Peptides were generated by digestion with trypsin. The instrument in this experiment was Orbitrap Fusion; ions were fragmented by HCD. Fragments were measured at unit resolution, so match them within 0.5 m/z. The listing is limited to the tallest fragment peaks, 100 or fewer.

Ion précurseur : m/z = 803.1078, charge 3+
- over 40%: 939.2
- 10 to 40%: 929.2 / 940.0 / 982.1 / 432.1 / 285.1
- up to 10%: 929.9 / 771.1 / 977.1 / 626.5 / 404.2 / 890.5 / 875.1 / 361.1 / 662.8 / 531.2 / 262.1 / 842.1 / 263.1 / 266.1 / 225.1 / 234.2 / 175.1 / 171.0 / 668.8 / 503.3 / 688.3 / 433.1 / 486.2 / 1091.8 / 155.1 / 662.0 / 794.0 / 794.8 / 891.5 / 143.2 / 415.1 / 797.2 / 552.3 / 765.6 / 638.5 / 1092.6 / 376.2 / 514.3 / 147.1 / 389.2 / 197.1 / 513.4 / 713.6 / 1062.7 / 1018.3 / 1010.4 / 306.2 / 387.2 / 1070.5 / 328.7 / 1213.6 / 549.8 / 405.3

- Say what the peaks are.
  147.1 = y1, 171.0 = b2, 285.1 = b3, 404.2 = a4, 415.1 = b4-NH3, 432.1 = b4, 433.1 = b4 iso1, 503.3 = a5, 531.2 = b5, 797.2 = prec-H2O+++, 842.1 = y15++, 890.5 = y16++, 929.9 = y17-H2O++, 939.2 = y17++

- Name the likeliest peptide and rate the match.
  AVNFVPPGANVQHQGQHLRPLK
Estimated confidence: 99%